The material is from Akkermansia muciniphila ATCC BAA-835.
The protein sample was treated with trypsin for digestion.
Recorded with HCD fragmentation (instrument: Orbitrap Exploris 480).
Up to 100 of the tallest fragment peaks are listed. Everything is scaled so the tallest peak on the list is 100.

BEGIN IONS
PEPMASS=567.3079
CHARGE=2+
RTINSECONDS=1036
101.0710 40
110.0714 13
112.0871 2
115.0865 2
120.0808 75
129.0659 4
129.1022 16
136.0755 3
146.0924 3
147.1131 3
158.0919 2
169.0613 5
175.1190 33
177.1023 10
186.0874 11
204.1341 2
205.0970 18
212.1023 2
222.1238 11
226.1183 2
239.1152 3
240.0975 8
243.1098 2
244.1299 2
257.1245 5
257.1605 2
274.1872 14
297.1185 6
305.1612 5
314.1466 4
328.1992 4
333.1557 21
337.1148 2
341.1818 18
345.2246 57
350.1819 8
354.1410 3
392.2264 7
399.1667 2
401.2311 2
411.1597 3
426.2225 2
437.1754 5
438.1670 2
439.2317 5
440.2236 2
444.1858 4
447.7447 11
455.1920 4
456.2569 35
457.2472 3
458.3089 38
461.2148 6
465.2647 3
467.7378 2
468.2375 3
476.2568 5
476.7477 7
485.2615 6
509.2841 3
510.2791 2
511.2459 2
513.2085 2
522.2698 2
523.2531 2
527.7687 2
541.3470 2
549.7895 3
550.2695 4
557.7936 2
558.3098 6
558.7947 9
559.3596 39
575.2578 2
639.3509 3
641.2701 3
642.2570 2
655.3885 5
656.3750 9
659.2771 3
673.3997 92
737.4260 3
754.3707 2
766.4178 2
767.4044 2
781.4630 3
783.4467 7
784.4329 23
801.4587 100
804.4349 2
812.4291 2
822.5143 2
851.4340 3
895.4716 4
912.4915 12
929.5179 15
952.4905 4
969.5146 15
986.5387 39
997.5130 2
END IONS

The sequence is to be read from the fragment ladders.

The precursor is at m/z 567.3079, its charge is 2+, and its neutral mass is 1132.601 Da.

Beginning at water plus a proton (19.018), read the y ions from the C-terminus:
y1 175.1190: +156.1012 = R
y2 274.1872: +99.0682 = V
y3 345.2246: +71.0374 = A
y4 458.3089: +113.0843 = L/I
y5 559.3596: +101.0507 = T
y6 673.3997: +114.0401 = N
y7 801.4587: +128.0590 = Q
y8 929.5179: +128.0592 = Q
y9 986.5387: +57.0208 = G
From the final y ion to the whole peptide (MH+): 147.07 = F

Stepping through the b ions from the N-terminus, beginning from a proton (1.007):
b2 205.0970: +204.0897 = a gap that fits F + G (order open)
b3 333.1557: +128.0587 = Q
b4 461.2148: +128.0591 = Q
b5 575.2578: +114.0430 = N

The peptide matched here is FGQQNTIAVR; its mass is calculated as 1132.599 Da. Note that the steps do not separate L from I.

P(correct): 0.99
Peak labels: 175.1190 y1 +R, 274.1872 y2 +V, 345.2246 y3 +A, 458.3089 y4 +I, 559.3596 y5 +T, 673.3997 y6 +N, 801.4587 y7 +Q, 401.2311 y7^2, 929.5179 y8 +Q, 465.2647 y8^2, 986.5387 y9 +G, 205.0970 b2 +FG, 333.1557 b3 +Q, 461.2148 b4 +Q, 575.2578 b5 +N, 158.0919 y1-NH3, 257.1605 y2-NH3, 328.1992 y3-NH3, 541.3470 y5-H2O, 655.3885 y6-H2O, 656.3750 y6-NH3, 783.4467 y7-H2O, 784.4329 y7-NH3, 392.2264 y7-H2O^2, 912.4915 y8-NH3, 456.2569 y8-H2O^2, 969.5146 y9-NH3, 485.2615 y9-NH3^2, 444.1858 b4-NH3, 659.2771 b6-NH3, 177.1023 a2, 305.1612 a3, 558.7947 precursor-NH3^2, 186.0874 internal GQ, 243.1098 internal QN, 257.1245 internal QQ, 314.1466 internal GQQ, 101.0710 immonium Q, 112.0871 immonium R-NH3, 120.0808 immonium F